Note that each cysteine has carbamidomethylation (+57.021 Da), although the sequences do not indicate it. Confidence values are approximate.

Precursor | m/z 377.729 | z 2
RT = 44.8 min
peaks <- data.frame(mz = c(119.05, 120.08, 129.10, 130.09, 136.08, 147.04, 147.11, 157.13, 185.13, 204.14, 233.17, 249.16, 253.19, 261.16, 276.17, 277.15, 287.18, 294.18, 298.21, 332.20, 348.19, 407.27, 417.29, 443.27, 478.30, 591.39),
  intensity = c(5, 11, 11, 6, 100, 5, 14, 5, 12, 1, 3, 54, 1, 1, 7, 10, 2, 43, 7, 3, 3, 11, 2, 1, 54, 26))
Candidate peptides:
- YLALFK, favoured
- YLAIFK, outside chance
Leucine and isoleucine cannot be told apart here.
Peak annotations (best match): imm F (120.08); y1-H2O (129.10); y1-NH3 (130.09); imm Y (136.08); y1 (147.11); int(LA-CO) (157.13); int(LA) (185.13); int(LF-CO) (233.17); a2 (249.16); int(LF) (261.16); y2-H2O (276.17); b2 (277.15); y2 (294.18); int(LAL) (298.21); int(ALF) (332.20); b3 (348.19); y3 (407.27); b4-H2O (443.27); y4 (478.30); y5 (591.39)

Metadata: Sample source (organism): Homo sapiens. Peptides were produced with trypsin as the protease. The technique used to fragment the peptides was HCD.